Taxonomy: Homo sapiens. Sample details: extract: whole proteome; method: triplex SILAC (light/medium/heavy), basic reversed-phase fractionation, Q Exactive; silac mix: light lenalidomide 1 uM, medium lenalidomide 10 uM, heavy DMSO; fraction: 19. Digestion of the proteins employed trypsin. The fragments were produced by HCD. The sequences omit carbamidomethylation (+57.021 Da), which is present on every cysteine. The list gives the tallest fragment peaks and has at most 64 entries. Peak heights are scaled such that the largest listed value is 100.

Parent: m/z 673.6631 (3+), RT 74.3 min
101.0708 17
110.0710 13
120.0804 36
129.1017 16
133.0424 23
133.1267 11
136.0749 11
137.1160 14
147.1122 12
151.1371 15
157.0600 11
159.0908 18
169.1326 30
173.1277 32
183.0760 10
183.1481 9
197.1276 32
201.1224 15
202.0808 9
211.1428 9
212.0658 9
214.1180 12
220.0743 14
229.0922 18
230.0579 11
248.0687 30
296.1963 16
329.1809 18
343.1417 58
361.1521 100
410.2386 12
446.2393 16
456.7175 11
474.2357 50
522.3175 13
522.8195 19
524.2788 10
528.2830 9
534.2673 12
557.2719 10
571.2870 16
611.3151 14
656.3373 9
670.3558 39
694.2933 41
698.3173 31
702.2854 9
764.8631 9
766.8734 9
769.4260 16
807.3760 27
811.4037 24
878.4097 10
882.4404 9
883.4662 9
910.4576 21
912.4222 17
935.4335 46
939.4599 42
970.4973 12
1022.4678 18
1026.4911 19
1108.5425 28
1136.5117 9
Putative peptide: CSLLPVVNNSGAICNSWK
Match confidence: 0.99
PTMs: only the fixed ones; Error: -1.9 ppm; Intensity explained: 66%; Species: Homo sapiens
Ion assignments:
ion	m/z
y1	147.1122
y4	534.2673
y5	694.2933
y6	807.3760
y7	878.4097
y8	935.4335
y9	1022.4678
y10	1136.5117
b2	248.0687
b3	361.1521
b4	474.2357
b5	571.2870
b6	670.3558
b7	769.4260
b8	883.4662
y1-H2O	129.1017
y14-NH3^2+	764.8631
b2-H2O	230.0579
b3-H2O	343.1417
a1	133.0424
a2	220.0743
a4	446.2393
int(PV-CO)	169.1326
int(SL-CO)	173.1277
int(LP-CO)	183.1481
int(PV)	197.1276
int(SL)	201.1224
int(NS)	202.0808
int(LP)	211.1428
int(VN)	214.1180
int(NN)	229.0922
int(PVV)	296.1963
int(SGAI)	329.1809
int(PVVN)	410.2386
int(PVVNN)	524.2788
int(PVVNNS)	611.3151
imm. W	159.0908